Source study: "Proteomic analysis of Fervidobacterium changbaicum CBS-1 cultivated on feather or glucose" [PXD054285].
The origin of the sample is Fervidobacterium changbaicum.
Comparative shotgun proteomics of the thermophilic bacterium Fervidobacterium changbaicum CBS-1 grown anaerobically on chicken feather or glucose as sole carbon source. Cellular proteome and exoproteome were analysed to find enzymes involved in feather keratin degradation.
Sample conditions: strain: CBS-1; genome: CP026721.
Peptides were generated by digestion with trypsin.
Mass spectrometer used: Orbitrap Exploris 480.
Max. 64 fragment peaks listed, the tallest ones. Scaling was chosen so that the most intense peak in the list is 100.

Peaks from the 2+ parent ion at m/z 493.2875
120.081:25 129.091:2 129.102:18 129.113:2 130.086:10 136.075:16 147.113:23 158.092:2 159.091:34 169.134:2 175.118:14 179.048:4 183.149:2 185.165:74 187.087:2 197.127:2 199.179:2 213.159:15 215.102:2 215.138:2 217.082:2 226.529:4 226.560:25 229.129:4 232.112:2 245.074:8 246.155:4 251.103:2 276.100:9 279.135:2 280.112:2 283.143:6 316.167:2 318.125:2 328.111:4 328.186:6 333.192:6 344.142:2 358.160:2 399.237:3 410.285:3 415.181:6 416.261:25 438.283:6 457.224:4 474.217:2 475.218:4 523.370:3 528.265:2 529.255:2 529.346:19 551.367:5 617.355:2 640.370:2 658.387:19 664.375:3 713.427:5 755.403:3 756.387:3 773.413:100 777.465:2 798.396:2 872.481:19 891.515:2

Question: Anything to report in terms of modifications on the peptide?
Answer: No, none.

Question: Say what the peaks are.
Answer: 175.118 [y1 +R] | 246.155 [y2 +A] | 416.261 [y4 +GI] | 529.346 [y5 +I] | 658.387 [y6 +E] | 773.413 [y7 +D] | 872.481 [y8 +V] | 213.159 [b2 +LV] | 328.186 [b3 +D] | 457.224 [b4 +E] | 158.092 [y1-NH3] | 229.129 [y2-NH3] | 399.237 [y4-NH3] | 640.370 [y6-H2O] | 755.403 [y7-H2O] | 756.387 [y7-NH3] | 185.165 [a2] | 215.102 [VD internal] | 217.082 [DE-CO internal] | 245.074 [DE internal] | 344.142 [VDE internal] | 358.160 [DEI internal] | 415.181 [DEIG internal] | 129.113 [immonium R]

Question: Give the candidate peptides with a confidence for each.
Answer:
1. LVDEIGIAR: 0.99